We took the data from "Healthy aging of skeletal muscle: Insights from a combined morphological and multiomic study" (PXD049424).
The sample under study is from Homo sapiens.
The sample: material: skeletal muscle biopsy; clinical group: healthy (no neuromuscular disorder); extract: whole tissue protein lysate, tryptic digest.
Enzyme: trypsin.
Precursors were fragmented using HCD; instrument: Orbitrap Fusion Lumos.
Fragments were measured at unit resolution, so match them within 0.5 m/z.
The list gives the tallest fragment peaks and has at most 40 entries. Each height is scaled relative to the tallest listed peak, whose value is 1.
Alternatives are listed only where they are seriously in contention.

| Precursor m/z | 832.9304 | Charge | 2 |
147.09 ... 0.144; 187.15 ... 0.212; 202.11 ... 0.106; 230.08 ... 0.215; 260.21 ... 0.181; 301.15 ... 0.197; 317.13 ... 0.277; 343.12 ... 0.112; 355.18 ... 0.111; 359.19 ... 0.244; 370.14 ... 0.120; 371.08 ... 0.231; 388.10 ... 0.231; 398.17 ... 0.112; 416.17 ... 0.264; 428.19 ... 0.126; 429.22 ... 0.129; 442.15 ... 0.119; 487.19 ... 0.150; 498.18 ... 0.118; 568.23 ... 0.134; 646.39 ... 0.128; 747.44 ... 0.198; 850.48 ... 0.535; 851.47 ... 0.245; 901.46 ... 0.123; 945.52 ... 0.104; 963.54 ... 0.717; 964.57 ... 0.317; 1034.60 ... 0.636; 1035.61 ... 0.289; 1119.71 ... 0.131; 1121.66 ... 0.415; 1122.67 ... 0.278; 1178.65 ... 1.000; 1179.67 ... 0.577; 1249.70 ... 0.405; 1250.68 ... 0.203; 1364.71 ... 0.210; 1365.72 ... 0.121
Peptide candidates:
1. VSNDAGSALCTSSIVIK (prob. 99%)
PTMs: none
Chemical formula: C69H121N19O26S
Mass error: +0.7 ppm
Matched intensity: 81%
Bond coverage: 13 of 16
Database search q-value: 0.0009
Organism: Homo sapiens
Neutral mass: 1663.846 Da
Order not shown by the fragments: V1-S2, S12-I14
Peak labels:
147.09 ... 0.144 y1; 187.15 ... 0.212 b2; 202.11 ... 0.106 unassigned; 230.08 ... 0.215 unassigned; 260.21 ... 0.181 y2; 301.15 ... 0.197 b3; 317.13 ... 0.277 unassigned; 343.12 ... 0.112 unassigned; 355.18 ... 0.111 unassigned; 359.19 ... 0.244 y3; 370.14 ... 0.120 unassigned; 371.08 ... 0.231 unassigned; 388.10 ... 0.231 a4; 398.17 ... 0.112 b4-H2O; 416.17 ... 0.264 b4; 428.19 ... 0.126 unassigned; 429.22 ... 0.129 unassigned; 442.15 ... 0.119 unassigned; 487.19 ... 0.150 b5; 498.18 ... 0.118 unassigned; 568.23 ... 0.134 unassigned; 646.39 ... 0.128 y6; 747.44 ... 0.198 y7; 850.48 ... 0.535 y8; 851.47 ... 0.245 y8+i; 901.46 ... 0.123 b10-NH3; 945.52 ... 0.104 y9-H2O; 963.54 ... 0.717 y9; 964.57 ... 0.317 y9+i; 1034.60 ... 0.636 y10; 1035.61 ... 0.289 y10+i; 1119.71 ... 0.131 unassigned; 1121.66 ... 0.415 y11; 1122.67 ... 0.278 y11+i; 1178.65 ... 1.000 y12; 1179.67 ... 0.577 y12+i; 1249.70 ... 0.405 y13; 1250.68 ... 0.203 y13+i; 1364.71 ... 0.210 y14; 1365.72 ... 0.121 y14+i